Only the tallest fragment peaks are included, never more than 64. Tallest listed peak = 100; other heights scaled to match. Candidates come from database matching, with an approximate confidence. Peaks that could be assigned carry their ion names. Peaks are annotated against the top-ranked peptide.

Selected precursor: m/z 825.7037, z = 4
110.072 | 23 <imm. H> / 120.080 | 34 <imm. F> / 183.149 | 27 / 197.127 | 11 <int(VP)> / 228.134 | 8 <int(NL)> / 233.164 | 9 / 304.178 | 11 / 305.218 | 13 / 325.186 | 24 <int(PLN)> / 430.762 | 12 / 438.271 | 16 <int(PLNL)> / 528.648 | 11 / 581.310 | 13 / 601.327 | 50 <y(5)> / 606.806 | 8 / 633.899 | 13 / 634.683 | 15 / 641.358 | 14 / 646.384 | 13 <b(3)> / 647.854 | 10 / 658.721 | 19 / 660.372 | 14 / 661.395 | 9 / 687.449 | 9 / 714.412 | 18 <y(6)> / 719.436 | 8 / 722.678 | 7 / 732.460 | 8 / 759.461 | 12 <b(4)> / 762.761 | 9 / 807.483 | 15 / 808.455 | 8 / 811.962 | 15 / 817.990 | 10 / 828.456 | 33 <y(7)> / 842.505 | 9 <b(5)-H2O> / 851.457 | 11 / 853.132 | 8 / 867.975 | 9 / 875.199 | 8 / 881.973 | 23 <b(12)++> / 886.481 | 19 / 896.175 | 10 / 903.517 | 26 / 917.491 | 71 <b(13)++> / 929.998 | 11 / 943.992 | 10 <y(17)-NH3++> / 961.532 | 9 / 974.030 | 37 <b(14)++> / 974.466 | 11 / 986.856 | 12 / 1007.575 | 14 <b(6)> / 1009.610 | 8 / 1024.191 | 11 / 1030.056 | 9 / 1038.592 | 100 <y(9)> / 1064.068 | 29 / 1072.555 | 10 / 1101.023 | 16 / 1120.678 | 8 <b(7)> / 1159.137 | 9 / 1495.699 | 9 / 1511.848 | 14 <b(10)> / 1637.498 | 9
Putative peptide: (+304.21)-LNNLTFLYLDHNALESVPLNLPESLR
Estimated confidence: 0.90
Chemical formula: C144[13C]7H240N36[15N]2O44
Calculated monoisotopic mass: 3298.7886 Da
Backbone bonds with an ion: 12 of 25
From protein: Mimecan (OGN, P20774)
Position in protein: 212-237
Measured neutral mass: 3298.786 Da

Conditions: The sample was sourced from Homo sapiens. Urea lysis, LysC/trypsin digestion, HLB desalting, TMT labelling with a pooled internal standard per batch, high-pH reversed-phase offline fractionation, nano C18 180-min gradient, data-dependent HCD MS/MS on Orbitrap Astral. Recorded for this sample: run type: fraction series; material: spinal cord tissue; extract: high-pH reversed-phase peptide fraction; fraction: 24. Digested with trypsin. Spectra were recorded on Orbitrap Astral using HCD fragmentation.